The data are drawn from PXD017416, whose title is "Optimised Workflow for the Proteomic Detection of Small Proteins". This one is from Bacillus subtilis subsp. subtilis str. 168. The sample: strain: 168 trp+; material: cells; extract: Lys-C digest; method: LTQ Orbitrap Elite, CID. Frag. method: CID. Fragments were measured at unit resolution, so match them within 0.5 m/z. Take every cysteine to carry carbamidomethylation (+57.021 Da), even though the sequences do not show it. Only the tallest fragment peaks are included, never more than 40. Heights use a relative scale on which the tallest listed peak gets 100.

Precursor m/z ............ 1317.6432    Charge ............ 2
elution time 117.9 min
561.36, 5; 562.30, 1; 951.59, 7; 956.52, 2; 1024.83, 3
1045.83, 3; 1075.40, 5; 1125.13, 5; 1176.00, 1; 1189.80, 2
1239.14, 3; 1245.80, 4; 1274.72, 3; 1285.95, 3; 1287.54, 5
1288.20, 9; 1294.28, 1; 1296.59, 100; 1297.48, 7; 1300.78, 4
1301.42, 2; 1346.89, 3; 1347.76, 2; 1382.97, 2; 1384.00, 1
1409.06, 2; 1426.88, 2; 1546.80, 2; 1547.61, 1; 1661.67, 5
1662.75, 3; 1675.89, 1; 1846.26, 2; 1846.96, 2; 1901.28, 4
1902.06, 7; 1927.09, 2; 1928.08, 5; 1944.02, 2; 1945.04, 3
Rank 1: DVEVTFPEEYHAEDLAGK[+43.0058]PAVFK (35%)
Measured neutral mass: 2633.272 Da
Fragment assignments: 561.36: y5, 1546.80: b13, 1661.67: b14, 1927.09: y17-NH3, 562.30: y5 iso1, 1547.61: b13 iso1, 1662.75: b14 iso1